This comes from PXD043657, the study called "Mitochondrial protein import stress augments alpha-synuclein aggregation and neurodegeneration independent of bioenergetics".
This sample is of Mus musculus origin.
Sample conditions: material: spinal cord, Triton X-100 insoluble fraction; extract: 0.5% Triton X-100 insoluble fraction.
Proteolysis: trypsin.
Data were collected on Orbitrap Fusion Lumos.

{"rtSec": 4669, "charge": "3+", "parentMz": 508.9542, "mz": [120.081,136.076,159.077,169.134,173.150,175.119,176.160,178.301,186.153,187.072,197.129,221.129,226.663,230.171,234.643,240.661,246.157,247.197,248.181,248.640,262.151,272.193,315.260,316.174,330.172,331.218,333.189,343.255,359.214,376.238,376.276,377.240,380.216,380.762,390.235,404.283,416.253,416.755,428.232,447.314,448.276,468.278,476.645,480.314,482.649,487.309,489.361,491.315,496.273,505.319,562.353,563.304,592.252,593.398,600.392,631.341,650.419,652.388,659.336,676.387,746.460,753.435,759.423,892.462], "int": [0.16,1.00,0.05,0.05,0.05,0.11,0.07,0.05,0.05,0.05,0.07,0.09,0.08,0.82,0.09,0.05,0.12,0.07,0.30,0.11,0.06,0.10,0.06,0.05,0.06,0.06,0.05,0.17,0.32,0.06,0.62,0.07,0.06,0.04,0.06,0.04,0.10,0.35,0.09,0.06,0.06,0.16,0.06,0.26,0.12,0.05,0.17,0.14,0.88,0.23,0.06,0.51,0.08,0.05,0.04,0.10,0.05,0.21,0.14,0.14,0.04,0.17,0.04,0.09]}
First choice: [TMT6plex]-EHYLTFEK[TMT6plex] (high)
Mods: a TMT 6/10/11-plex tag on the N-terminus and a TMT 6/10/11-plex tag on K8; Calculated monoisotopic mass: 1523.8390 Da; Precursor mass error: +1.2 ppm; Share of listed intensity explained: 53%; Backbone bonds with an ion: 7 of 7; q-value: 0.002; Organism: Mus musculus; Precursor neutral mass: 1523.841 Da; Residues the ladder does not order: none
Interpreted peaks: {"376.276": "y1", "505.319": "y2", "652.388": "y3", "753.435": "y4", "359.214": "b1", "496.273": "b2", "248.640": "b2^2", "659.336": "b3", "330.172": "b3^2", "487.309": "y2-H2O", "428.232": "b5-H2O^2", "331.218": "a1", "468.278": "a2", "631.341": "a3", "120.081": "F immonium", "136.076": "Y immonium", "230.171": "cleaved tag"}